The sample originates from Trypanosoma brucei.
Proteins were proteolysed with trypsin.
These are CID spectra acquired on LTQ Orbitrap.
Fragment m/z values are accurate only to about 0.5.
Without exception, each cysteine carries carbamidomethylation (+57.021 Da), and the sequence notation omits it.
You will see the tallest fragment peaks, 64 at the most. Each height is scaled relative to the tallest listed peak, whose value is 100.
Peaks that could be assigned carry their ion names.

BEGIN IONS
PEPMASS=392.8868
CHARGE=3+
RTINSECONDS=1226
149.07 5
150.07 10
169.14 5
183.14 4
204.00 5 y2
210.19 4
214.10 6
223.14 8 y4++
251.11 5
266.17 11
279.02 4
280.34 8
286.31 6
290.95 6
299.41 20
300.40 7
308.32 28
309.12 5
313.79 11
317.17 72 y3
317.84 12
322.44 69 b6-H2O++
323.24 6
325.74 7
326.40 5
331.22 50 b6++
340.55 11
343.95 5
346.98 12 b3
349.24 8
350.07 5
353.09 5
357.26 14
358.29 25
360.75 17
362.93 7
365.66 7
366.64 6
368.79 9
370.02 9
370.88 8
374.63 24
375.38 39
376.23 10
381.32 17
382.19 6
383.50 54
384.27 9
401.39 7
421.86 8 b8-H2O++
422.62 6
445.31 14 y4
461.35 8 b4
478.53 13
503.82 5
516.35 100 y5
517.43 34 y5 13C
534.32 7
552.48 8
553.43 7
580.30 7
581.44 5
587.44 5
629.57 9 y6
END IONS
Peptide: AKM(+15.99)NSLAQLGK - 99%
Modifications: oxidation on M3
Theoretical neutral mass: 1175.6332 Da
Mass error: +4.5 ppm
Intensity explained: 42%
Backbone bonds with an ion: 7 of 10
Organism: Trypanosoma brucei
Measured neutral mass: 1175.639 Da